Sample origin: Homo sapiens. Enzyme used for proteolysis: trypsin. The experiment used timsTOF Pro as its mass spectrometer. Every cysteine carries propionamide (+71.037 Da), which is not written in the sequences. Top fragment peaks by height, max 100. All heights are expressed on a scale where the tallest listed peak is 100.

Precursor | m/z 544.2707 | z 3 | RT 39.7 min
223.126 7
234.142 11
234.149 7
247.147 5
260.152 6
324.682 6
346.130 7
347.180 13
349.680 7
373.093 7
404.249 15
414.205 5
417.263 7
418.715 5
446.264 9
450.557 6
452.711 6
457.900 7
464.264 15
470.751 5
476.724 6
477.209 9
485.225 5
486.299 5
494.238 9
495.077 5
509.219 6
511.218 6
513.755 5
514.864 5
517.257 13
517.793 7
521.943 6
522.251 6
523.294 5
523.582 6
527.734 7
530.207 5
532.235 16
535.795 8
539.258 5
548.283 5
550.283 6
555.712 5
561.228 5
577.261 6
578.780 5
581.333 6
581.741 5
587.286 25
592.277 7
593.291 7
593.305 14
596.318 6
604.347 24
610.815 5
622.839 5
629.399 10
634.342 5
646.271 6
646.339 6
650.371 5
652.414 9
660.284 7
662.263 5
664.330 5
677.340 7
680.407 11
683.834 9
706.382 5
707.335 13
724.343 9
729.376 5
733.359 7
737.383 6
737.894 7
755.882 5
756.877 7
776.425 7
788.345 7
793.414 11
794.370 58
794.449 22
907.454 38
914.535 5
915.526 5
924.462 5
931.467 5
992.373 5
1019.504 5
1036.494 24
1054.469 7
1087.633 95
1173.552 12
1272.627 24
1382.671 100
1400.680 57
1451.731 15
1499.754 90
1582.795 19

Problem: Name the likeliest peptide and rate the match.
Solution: MVQVHELSCEGISK - very high, 99%

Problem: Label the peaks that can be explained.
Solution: 234.142 y_2, 404.249 y_4, 464.264 internal-VQVH, 494.238 internal-QVHE, 587.286 y_10²⁺, 707.335 y_6, 724.343 b_6, 794.370 y_7, 907.454 y_8, 924.462 b_8, 1036.494 y_9, 1173.552 y_10, 1272.627 y_11, 1382.671 y_12-H2O, 1400.680 y_12, 1499.754 y_13

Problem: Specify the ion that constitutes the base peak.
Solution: The peak at m/z 1382.671 is assigned to y_12-H2O, which represents the last 12 residues (QVHELSCEGISK), charge 1+ after loss of water.